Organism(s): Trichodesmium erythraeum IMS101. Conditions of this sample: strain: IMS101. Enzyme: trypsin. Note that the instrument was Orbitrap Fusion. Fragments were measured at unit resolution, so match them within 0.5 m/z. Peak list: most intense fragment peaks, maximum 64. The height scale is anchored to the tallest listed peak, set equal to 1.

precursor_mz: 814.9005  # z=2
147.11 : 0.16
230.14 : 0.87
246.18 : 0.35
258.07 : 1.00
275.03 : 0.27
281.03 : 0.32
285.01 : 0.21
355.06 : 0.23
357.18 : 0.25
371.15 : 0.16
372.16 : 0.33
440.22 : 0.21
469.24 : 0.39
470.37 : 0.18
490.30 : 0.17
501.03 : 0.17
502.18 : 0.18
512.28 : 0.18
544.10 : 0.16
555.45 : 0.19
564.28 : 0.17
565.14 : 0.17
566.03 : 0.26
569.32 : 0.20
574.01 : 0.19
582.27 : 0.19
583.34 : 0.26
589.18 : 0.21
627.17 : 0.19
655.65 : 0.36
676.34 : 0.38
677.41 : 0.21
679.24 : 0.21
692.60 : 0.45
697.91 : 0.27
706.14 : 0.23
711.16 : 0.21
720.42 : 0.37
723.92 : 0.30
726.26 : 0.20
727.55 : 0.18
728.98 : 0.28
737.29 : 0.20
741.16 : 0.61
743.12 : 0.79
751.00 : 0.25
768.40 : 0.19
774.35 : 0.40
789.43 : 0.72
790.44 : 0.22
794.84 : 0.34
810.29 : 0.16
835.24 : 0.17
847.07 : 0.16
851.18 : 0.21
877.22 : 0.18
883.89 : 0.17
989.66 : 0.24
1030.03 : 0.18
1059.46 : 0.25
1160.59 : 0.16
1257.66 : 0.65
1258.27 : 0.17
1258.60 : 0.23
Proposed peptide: PC[+57.0215]NPTGNVISVDEVK, 0.99
Formula: C68H113N19O25S; Precursor mass error: -0.7 ppm; Bonds covered: 12 of 14; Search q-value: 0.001; Observed mass: 1627.786 Da
Explained peaks: 258.07 b2, 230.14 a2, 789.43 y7, 1257.66 y12, 741.16 b7, 469.24 b4, 676.34 y6, 246.18 y2, 372.16 b3, 1059.46 y10, 357.18 y3-H2O, 355.06 b3-NH3, 790.44 y7 M+1, 677.41 y6 M+1, 589.18 y5, 627.17 b6, 490.30 y4, 147.11 y1, 1160.59 y11